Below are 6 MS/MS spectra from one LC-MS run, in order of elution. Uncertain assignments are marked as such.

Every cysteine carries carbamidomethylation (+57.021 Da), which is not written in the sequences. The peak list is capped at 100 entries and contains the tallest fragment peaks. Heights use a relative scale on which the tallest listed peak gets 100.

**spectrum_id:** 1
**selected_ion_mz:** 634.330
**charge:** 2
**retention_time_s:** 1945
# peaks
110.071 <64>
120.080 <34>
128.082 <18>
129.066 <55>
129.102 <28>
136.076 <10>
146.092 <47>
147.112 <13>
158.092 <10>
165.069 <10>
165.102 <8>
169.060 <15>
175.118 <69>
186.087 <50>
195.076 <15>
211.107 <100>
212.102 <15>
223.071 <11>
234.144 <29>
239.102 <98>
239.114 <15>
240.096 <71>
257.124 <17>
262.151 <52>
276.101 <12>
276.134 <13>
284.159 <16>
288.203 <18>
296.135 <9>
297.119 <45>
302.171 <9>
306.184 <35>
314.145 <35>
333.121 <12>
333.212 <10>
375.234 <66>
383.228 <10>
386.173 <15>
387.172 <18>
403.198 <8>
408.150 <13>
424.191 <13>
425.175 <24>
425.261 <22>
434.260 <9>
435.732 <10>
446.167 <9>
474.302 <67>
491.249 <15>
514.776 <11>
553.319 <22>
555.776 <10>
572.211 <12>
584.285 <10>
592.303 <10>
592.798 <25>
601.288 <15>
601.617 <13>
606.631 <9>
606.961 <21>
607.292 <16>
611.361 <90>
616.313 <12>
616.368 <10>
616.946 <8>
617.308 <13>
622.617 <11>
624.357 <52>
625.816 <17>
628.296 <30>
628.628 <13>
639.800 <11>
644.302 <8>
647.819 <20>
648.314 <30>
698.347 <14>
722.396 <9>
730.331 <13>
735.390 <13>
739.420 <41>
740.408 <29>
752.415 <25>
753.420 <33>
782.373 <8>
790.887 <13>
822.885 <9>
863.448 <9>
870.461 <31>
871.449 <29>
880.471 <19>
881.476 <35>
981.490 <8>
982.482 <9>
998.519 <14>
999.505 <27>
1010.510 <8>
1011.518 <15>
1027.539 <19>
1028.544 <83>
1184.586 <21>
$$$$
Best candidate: unassigned

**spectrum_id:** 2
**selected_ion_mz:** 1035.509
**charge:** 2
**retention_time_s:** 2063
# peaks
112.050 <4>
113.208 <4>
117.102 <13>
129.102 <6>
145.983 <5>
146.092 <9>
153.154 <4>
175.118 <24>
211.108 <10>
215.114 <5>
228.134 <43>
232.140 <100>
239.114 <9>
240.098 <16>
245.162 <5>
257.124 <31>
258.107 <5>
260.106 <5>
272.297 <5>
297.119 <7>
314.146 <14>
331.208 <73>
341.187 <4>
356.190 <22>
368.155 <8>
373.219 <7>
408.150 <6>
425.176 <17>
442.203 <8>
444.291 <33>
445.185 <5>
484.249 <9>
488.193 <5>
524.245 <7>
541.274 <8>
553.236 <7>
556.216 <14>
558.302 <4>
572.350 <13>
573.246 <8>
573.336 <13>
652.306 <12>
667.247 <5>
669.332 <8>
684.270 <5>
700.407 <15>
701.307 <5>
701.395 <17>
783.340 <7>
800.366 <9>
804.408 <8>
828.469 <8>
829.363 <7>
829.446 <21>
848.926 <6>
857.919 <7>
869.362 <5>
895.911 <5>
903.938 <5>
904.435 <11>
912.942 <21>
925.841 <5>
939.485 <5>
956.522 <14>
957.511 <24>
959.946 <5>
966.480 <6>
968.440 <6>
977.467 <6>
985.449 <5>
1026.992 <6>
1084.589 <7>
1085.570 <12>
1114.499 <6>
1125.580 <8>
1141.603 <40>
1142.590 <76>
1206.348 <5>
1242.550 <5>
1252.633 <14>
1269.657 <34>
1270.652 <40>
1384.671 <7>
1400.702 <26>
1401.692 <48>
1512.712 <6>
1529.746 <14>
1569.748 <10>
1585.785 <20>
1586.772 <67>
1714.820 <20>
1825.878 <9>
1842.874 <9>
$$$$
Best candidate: VQQQGQMQGQ[+0.9840]QQQQIVGR, probability 60% or VQQQGQMQGQQ[+0.9840]QQQIVGR, probability 15% or VQQQGQMQGQQQ[+0.9840]QQIVGR, probability 5% or VQQQGQMQGQQQQ[+0.9840]QIVGR, probability 5%
Annotated peaks under the best match: y1 (175.118), b2-NH3 (211.108), y2-NH3 (215.114), b2 (228.134), y2 (232.140), QQ internal (257.124), Q[+0.9840]Q internal (258.107), QM internal (260.106), QQG internal (314.146), y3 (331.208), b3 (356.190), QQQG internal (442.203), y4 (444.291), QGQM internal (445.185), b4 (484.249), b5-NH3 (524.245), b5 (541.274), y5 (572.350), b6-NH3 (652.306), b6 (669.332), y6 (700.407), b7-NH3 (783.340), b7 (800.366), y7 (828.469), y15²⁺ (857.919), y8-NH3 (939.485), y8 (956.522), b9-NH3 (968.440), y17-NH3²⁺ (977.467), b9 (985.449), precursor-NH3²⁺ (1026.992), y9 (1085.570), b10 (1114.499), y10-NH3 (1125.580), y10 (1142.590), b11 (1242.550), y11 (1270.652), y12-NH3 (1384.671), y12 (1401.692), y13-NH3 (1512.712), y13 (1529.746), y14-NH3 (1569.748), y14 (1586.772), y15 (1714.820), y16-NH3 (1825.878), y16 (1842.874)

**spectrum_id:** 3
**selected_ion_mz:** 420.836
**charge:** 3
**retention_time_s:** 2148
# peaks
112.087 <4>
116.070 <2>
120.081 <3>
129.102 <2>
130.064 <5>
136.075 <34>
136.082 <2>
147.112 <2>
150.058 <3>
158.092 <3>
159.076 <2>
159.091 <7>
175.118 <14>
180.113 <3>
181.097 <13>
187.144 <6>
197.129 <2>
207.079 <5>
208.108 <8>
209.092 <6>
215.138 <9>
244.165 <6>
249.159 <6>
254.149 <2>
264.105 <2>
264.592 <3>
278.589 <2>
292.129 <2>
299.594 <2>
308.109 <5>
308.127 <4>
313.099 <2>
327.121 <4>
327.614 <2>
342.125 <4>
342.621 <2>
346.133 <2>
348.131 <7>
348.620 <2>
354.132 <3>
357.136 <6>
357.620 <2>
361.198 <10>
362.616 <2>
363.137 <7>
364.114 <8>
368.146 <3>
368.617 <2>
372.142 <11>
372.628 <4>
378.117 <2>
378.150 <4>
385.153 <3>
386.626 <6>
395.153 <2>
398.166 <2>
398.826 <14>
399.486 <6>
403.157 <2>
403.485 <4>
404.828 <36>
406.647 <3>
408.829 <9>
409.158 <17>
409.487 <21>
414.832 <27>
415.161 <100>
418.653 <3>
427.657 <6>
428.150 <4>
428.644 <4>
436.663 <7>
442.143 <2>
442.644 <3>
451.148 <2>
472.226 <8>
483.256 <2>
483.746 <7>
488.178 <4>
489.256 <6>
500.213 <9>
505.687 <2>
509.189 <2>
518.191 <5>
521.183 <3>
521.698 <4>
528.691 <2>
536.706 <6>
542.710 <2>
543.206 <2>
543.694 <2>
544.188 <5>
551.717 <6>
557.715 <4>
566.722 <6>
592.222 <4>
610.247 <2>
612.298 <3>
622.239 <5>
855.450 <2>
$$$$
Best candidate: QPYESEQWR and a calcium ion in place of two protons (+37.947 Da), position not fixed by the fragments, probability 90%
Annotated peaks: imm(R-NH3) (112.087), imm(Y) (136.075), y1-NH3 (158.092), imm(W) (159.091), y1 (175.118), b2-H2O (208.108), b2-NH3 (209.092), y2 (361.198), y8³⁺ (378.150), precursor-H2O³⁺ (414.832), precursor-NH3³⁺ (415.161), y6-H2O²⁺ (427.657), y6-NH3²⁺ (428.150), y6²⁺ (436.663), y3-NH3 (472.226), y3 (489.256), y7-H2O²⁺ (509.189), y7²⁺ (518.191), y8-H2O²⁺ (557.715), y8²⁺ (566.722)

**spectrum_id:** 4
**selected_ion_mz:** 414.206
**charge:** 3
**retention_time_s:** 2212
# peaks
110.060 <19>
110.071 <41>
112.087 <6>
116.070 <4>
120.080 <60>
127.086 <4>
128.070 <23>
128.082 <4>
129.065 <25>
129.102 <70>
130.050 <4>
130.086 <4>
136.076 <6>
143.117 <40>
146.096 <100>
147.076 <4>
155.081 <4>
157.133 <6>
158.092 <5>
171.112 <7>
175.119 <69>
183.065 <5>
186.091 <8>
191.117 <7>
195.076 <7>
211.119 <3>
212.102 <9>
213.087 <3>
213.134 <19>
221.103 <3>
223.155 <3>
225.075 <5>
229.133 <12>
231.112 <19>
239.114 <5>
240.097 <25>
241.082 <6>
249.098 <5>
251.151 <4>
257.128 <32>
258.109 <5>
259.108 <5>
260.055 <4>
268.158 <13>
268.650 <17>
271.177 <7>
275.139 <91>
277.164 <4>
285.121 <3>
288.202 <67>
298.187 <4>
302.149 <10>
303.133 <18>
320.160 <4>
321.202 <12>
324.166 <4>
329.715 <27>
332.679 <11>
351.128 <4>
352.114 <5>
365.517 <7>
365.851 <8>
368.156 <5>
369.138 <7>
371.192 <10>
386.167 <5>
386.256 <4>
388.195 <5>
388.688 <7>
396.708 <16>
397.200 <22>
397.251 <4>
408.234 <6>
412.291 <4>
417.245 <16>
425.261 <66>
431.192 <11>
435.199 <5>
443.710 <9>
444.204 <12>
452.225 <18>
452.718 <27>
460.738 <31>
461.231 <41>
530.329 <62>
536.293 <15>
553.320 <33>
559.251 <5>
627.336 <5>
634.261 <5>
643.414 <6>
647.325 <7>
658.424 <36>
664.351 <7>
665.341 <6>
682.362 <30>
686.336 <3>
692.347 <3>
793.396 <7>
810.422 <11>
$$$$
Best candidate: [+26.0157]-EFQQEQHLR, probability 85%
Annotated peaks: imm(H) (110.071), imm(R-NH3) (112.087), imm(F) (120.080), a1 (128.070), y1-NH3 (158.092), y1 (175.119), y3²⁺ (213.134), HL-CO internal (223.155), QE-H2O internal (240.097), HL internal (251.151), QE internal (258.109), y4-NH3²⁺ (268.650), y2-NH3 (271.177), a2 (275.139), y4²⁺ (277.164), b2-H2O (285.121), y2 (288.202), b2 (303.133), y5-H2O²⁺ (332.679), QQE-H2O internal (368.156), QQE internal (386.167), y6-H2O²⁺ (396.708), y6-NH3²⁺ (397.200), y3-NH3 (408.234), y3 (425.261), b3 (431.192), y7-H2O²⁺ (460.738), y7-NH3²⁺ (461.231), y4-NH3 (536.293), y4 (553.320), b4 (559.251), y5-H2O (664.351), y5-NH3 (665.341), y5 (682.362), y6-NH3 (793.396), y6 (810.422)

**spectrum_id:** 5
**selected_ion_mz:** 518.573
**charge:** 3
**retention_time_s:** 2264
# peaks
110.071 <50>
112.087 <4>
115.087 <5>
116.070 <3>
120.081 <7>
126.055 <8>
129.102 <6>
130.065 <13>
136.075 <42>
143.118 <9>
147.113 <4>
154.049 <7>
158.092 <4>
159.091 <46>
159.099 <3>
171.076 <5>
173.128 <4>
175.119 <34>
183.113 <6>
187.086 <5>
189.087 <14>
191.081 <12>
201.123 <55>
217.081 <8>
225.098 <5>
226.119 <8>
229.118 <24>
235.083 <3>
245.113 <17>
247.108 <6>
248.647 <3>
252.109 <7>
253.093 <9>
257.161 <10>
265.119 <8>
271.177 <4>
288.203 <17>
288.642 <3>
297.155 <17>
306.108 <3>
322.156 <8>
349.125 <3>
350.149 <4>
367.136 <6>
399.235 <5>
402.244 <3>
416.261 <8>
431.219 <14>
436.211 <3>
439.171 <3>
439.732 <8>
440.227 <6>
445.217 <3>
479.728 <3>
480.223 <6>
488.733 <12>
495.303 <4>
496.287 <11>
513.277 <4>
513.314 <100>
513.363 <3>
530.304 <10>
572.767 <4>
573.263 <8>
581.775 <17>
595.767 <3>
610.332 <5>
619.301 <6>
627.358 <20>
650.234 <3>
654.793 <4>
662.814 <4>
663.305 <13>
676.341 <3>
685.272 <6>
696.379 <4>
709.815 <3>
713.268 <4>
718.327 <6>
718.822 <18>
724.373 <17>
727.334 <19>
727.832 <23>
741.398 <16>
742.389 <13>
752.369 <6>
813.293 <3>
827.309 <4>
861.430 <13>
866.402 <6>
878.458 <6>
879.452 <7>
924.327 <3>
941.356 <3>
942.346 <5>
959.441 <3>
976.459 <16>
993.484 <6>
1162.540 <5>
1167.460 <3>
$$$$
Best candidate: none found

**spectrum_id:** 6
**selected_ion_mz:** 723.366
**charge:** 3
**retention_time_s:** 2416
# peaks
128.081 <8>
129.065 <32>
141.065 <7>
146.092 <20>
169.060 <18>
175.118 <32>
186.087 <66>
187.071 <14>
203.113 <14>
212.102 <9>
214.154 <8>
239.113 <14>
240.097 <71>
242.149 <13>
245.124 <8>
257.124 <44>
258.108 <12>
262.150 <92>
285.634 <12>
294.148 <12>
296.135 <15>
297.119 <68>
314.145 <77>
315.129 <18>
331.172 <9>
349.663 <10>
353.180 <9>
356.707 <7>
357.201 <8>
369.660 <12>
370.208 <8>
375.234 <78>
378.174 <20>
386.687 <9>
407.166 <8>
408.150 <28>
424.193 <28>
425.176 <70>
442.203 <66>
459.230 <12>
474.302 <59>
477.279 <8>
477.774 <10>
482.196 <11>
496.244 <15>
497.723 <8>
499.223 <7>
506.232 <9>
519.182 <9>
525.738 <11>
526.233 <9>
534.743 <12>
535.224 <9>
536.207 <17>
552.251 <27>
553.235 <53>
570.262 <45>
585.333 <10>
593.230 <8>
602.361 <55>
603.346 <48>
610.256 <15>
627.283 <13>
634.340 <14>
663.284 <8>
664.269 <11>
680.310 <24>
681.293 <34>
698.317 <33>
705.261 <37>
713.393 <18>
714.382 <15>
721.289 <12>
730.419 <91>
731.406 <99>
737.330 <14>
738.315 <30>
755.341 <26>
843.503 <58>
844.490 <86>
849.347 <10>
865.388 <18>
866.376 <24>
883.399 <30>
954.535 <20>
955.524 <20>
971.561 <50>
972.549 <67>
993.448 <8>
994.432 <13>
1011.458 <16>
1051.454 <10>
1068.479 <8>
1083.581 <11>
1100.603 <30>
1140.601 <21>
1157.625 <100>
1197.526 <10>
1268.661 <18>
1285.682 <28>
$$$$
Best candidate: QQGQQQGQQGQ[+0.9840]QLQQVISR, probability 30% or QQGQQQGQQGQQLQQ[+0.9840]VISR, probability 30% or QQGQQQGQQGQQLQ[+0.9840]QVISR, probability 20% or QQGQQQGQQGQQ[+0.9840]LQQVISR, probability 15%
Annotated peaks under the best match: y1 (175.118), QG internal (186.087), GQ[+0.9840] internal (187.071), QL-CO internal (214.154), b2-H2O (239.113), b2-NH3 (240.097), QL internal (242.149), y2-NH3 (245.124), b2 (257.124), Q[+0.9840]Q internal (258.108), y2 (262.150), b3-H2O (296.135), b3-NH3 (297.119), b3 (314.145), QGQ[+0.9840] internal (315.129), y6-H2O²⁺ (356.707), y6-NH3²⁺ (357.201), QLQ internal (370.208), y3 (375.234), b4-H2O (424.193), b4-NH3 (425.176), b4 (442.203), y4 (474.302), y8-H2O²⁺ (477.279), y8-NH3²⁺ (477.774), b5-H2O (552.251), b5-NH3 (553.235), b5 (570.262), y5-NH3 (585.333), y5 (602.361), y11-H2O²⁺ (634.340), b6-H2O (680.310), b6-NH3 (681.293), b6 (698.317), y6-NH3 (713.393), y6 (730.419), b7-H2O (737.330), b7-NH3 (738.315), b7 (755.341), y7 (843.503), b8-H2O (865.388), b8-NH3 (866.376), b8 (883.399), y8-NH3 (954.535), y8 (971.561), b9-H2O (993.448), b9-NH3 (994.432), b9 (1011.458), b10-NH3 (1051.454), b10 (1068.479), y9-NH3 (1083.581), y9 (1100.603), y10-NH3 (1140.601), y10 (1157.625), b11 (1197.526), y11-NH3 (1268.661), y11 (1285.682)

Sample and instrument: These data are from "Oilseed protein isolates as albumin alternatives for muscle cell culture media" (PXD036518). The study tests bulk oilseed protein isolates from rapeseed, cottonseed and soybean as cheap replacements for recombinant albumin in serum-free media for bovine muscle stem cells. The isolates were characterized by shotgun proteomics to relate their protein composition to their function in culture. Experimental condition: organism: Brassica napus; material: rapeseed protein isolate; extract: alkaline extraction, acid precipitation, soluble at pH 7.2, ultrafiltration 3 kDa. The digestion used trypsin. Precursors were fragmented using HCD; instrument: Orbitrap Exploris 480.